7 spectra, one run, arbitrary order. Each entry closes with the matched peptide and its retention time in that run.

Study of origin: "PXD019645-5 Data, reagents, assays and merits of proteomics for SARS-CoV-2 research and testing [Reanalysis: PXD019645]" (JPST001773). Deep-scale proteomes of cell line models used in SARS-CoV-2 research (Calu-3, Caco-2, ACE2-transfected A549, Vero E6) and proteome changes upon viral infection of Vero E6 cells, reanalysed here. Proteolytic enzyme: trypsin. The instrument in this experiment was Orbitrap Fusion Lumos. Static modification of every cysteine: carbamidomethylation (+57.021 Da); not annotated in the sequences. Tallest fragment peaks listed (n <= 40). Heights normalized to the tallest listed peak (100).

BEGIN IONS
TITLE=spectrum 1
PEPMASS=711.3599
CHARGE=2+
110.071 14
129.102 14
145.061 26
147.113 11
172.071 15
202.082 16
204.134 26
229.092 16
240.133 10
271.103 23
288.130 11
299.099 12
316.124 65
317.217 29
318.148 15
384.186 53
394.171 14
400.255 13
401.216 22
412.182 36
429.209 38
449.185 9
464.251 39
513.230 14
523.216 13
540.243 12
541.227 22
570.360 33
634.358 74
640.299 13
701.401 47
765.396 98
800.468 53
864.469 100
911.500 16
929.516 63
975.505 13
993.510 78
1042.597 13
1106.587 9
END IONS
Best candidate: SGGNLEVMGLM(+15.99)LGK (confidence 99%)
Assigned peaks: 129.102 = y1-18; 145.061 = b2; 147.113 = y1; 172.071 = int. GN; 202.082 = b3; 204.134 = y2; 229.092 = int. GGN; 288.130 = a4; 299.099 = b4-17; 316.124 = b4; 317.217 = y3; 318.148 = int. GLM(+15.99); 400.255 = y4-64; 401.216 = a5; 412.182 = b5-17; 429.209 = b5; 449.185 = int. MGLM(+15.99); 464.251 = y4; 540.243 = b6-18; 541.227 = b6-17; 570.360 = y6-64; 634.358 = y6; 640.299 = b7-17; 701.401 = y7-64; 765.396 = y7; 800.468 = y8-64; 864.469 = y8; 929.516 = y9-64; 975.505 = y9-18; 993.510 = y9; 1042.597 = y10-64; 1106.587 = y10
RT: 12.4 min

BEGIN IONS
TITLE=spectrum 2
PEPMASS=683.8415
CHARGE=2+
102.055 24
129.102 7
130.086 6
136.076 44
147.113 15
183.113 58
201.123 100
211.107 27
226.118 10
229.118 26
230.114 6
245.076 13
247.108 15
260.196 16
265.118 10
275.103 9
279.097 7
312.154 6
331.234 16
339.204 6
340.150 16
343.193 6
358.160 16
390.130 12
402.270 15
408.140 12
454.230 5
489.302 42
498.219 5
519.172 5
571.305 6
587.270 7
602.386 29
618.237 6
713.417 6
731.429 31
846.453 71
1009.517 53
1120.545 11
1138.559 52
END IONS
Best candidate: EVEYDELSAALK (confidence 99%)
Assigned peaks: 102.055 = a1; 129.102 = y1-18; 130.086 = y1-17; 136.076 = Y immonium; 147.113 = y1; 201.123 = a2; 211.107 = b2-18; 229.118 = b2; 230.114 = int. SAA; 245.076 = int. DE; 260.196 = y2; 279.097 = int. YD; 331.234 = y3; 340.150 = b3-18; 358.160 = b3; 390.130 = int. EYD-18; 402.270 = y4; 408.140 = int. EYD; 489.302 = y5; 602.386 = y6; 618.237 = b5-18; 713.417 = y7-18; 731.429 = y7; 846.453 = y8; 1009.517 = y9; 1120.545 = y10-18; 1138.559 = y10
RT: 11.5 min

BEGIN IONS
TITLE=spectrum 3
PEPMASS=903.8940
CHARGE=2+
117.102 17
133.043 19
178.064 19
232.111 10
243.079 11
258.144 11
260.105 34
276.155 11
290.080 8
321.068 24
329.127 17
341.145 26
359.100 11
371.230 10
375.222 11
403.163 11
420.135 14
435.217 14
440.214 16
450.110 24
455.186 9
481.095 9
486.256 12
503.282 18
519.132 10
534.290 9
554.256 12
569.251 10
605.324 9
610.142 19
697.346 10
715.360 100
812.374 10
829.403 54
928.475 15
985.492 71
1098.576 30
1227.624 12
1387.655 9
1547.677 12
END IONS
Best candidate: VCCCELGVNPDQVEK (confidence 99%)
Assigned peaks: 133.043 = C(cam) immonium; 232.111 = a2; 258.144 = y2-18; 260.105 = b2; 276.155 = y2; 290.080 = int. CE; 321.068 = int. CC; 341.145 = int. PDQ; 375.222 = y3; 403.163 = int. CEL; 420.135 = b3; 440.214 = int. PDQV; 450.110 = int. CCE; 455.186 = int. NPDQ; 481.095 = int. CCC; 486.256 = y4-17; 503.282 = y4; 569.251 = int. PDQVE; 610.142 = int. CCCE; 697.346 = y6-18; 715.360 = y6; 812.374 = y7-17; 829.403 = y7; 928.475 = y8; 985.492 = y9; 1098.576 = y10; 1227.624 = y11; 1387.655 = y12; 1547.677 = y13
RT: 8.4 min

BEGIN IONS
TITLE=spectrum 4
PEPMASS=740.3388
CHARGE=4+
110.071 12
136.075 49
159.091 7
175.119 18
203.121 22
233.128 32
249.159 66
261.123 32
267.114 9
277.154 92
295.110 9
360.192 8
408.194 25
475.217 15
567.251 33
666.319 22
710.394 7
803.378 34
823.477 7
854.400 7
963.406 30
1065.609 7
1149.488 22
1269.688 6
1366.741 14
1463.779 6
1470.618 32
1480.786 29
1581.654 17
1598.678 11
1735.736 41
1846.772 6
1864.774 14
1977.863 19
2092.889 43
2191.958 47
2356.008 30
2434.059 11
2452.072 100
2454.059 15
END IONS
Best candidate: LYMVPYVDLEHQGTYWCHVYNDR (confidence 99%)
Assigned peaks: 110.071 = H immonium; 136.075 = Y immonium; 159.091 = W immonium; 175.119 = y1; 233.128 = int. PY-28; 249.159 = a2; 261.123 = int. PY; 267.114 = int. YM-28; 277.154 = b2; 295.110 = int. YM; 360.192 = int. VPY; 408.194 = b3; 475.217 = int. PYVD; 567.251 = y4; 666.319 = y5; 803.378 = y6; 963.406 = y7; 1149.488 = y8; 1470.618 = y11; 1581.654 = y12-17; 1598.678 = y12; 1735.736 = y13; 1846.772 = y14-18; 1864.774 = y14; 1977.863 = y15; 2092.889 = y16; 2191.958 = y17; 2434.059 = y19-18; 2452.072 = y19
RT: 13.2 min

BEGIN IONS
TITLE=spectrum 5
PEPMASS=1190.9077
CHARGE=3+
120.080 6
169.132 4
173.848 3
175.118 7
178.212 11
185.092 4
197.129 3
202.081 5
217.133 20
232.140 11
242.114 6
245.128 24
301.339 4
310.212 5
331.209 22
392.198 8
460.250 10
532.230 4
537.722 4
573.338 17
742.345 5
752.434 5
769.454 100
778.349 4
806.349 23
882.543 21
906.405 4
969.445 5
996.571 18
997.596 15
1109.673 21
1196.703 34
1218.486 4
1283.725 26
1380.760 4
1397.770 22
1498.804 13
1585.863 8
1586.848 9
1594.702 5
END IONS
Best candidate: ASTVM(+15.99)YHPEGESSTTPFFSTNSSLNLPVLEVGR (confidence 99%)
Assigned peaks: 120.080 = F immonium; 169.132 = int. PV-28; 175.118 = y1; 197.129 = int. PV; 202.081 = int. NS; 217.133 = int. PF-28; 232.140 = y2; 242.114 = b3-18; 245.128 = int. PF; 310.212 = int. LPV; 331.209 = y3; 392.198 = int. PFF; 460.250 = y4; 573.338 = y5; 742.345 = b7-64; 752.434 = y7-17; 769.454 = y7; 778.349 = a7; 806.349 = b7; 882.543 = y8; 996.571 = y9; 1109.673 = y10; 1196.703 = y11; 1218.486 = b11; 1283.725 = y12; 1380.760 = y13-17; 1397.770 = y13; 1498.804 = y14; 1585.863 = y15
RT: 14.8 min

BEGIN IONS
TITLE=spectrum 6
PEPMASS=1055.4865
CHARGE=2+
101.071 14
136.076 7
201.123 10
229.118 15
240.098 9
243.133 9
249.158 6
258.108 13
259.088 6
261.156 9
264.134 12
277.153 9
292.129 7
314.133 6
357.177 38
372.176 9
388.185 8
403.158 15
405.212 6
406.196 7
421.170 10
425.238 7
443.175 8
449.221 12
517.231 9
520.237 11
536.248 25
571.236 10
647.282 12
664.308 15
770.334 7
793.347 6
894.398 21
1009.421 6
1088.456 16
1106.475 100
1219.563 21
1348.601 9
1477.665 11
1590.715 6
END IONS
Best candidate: VEQYLEELPDTEQSGMNK (confidence 99%)
Assigned peaks: 101.071 = Q immonium; 136.076 = Y immonium; 201.123 = a2; 229.118 = b2; 240.098 = int. EQ-18; 243.133 = int. LE; 249.158 = int. YL-28; 258.108 = int. EQ; 261.156 = y2; 264.134 = int. QY-28; 277.153 = int. YL; 292.129 = int. QY; 314.133 = int. PDT; 357.177 = b3; 372.176 = int. LEE; 388.185 = int. YLE-18; 403.158 = int. EQY-18; 405.212 = int. QYL; 406.196 = int. YLE; 421.170 = int. EQY; 443.175 = int. PDTE; 449.221 = y4; 520.237 = b4; 536.248 = y5; 571.236 = int. PDTEQ; 647.282 = y6-17; 664.308 = y6; 793.347 = y7; 894.398 = y8; 1009.421 = y9; 1088.456 = y10-18; 1106.475 = y10; 1219.563 = y11; 1348.601 = y12; 1477.665 = y13; 1590.715 = y14
RT: 10.8 min

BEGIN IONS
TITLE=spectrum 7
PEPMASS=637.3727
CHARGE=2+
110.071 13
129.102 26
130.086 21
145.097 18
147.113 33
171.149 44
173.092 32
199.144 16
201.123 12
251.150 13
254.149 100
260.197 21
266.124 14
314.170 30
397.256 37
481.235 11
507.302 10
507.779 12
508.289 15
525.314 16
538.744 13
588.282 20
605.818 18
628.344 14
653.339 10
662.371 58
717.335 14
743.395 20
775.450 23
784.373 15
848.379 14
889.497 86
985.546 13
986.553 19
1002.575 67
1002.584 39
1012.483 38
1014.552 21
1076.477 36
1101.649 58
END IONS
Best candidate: ATVLNLHQHLK (confidence 99%)
Assigned peaks: 110.071 = H immonium; 129.102 = y1-18; 130.086 = y1-17; 145.097 = a2; 147.113 = y1; 173.092 = b2; 201.123 = int. TV; 251.150 = int. LH; 254.149 = b3-18; 260.197 = y2; 266.124 = int. HQ; 397.256 = y3; 507.302 = y4-18; 507.779 = b9(2+); 508.289 = y4-17; 525.314 = y4; 662.371 = y5; 775.450 = y6; 889.497 = y7; 985.546 = y8-17; 986.553 = a9; 1002.584 = y8; 1014.552 = b9; 1101.649 = y9
RT: 5.4 min